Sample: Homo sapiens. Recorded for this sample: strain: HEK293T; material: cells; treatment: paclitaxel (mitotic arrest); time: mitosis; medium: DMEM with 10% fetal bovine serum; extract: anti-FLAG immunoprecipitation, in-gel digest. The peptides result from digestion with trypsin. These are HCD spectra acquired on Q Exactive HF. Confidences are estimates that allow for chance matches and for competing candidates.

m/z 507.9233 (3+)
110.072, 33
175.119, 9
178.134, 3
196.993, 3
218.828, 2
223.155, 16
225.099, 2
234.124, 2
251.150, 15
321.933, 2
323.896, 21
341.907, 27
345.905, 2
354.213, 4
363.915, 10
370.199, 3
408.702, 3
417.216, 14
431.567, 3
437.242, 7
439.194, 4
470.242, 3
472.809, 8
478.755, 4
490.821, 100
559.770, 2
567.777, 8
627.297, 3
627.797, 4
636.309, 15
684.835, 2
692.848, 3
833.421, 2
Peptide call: HLHSVDHNHNRR, probability 0.90
Molecular formula: C62H96N28O18
Theoretical neutral mass: 1520.7457 Da
Bond coverage: 5 of 11
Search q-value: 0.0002
Source protein: A-kinase anchor protein 8 (AKAP8, O43823)
Position in protein: 498-509
Protein's organism: Homo sapiens
Residues whose order the peaks leave open: S4-D6, H7-R11
Ions assigned:
110.072 → H immonium
175.119 → y1+
223.155 → a2+
251.150 → b2+
370.199 → b3-H2O+
408.702 → y6-NH3++
417.216 → y6++
439.194 → int(HSVD)
567.777 → y9++
627.297 → y10-H2O++
627.797 → y10-NH3++
636.309 → y10++
692.848 → y11++
833.421 → y6+